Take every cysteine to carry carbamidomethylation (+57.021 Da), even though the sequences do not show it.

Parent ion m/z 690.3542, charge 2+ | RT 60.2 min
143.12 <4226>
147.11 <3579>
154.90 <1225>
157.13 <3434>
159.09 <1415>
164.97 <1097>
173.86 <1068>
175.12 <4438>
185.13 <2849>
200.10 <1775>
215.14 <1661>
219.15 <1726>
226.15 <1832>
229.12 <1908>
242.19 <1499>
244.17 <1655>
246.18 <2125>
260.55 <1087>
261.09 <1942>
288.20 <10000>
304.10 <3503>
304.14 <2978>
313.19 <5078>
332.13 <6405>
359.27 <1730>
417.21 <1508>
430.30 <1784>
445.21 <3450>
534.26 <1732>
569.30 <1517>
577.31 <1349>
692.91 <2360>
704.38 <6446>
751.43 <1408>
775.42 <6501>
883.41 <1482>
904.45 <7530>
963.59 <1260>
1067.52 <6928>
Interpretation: LAQYEAGLMDLR
Confidence in the match: very strong
Could also be: none in contention
Chemical formula: C60H98N16O19S; Theoretical neutral mass: 1378.6915 Da; Error: +1.7 ppm; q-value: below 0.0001; Organism: Bos taurus
Interpreted peaks:
a2 157.13
y1 175.12
b2 185.13
int(AQ) 200.10
int(DL) 229.12
y2 288.20
b3 313.19
y4 534.26
y6 704.38
y7 775.42
y8 904.45
y9 1067.52

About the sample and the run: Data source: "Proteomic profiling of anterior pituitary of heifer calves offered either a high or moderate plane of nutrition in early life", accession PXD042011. The origin of the sample is Bos taurus. Sample details: material: anterior pituitary; time: 21 weeks of age. Peptides were produced with trypsin as the protease. Mass spectrometer: Q Exactive HF. Fragmentation method: HCD.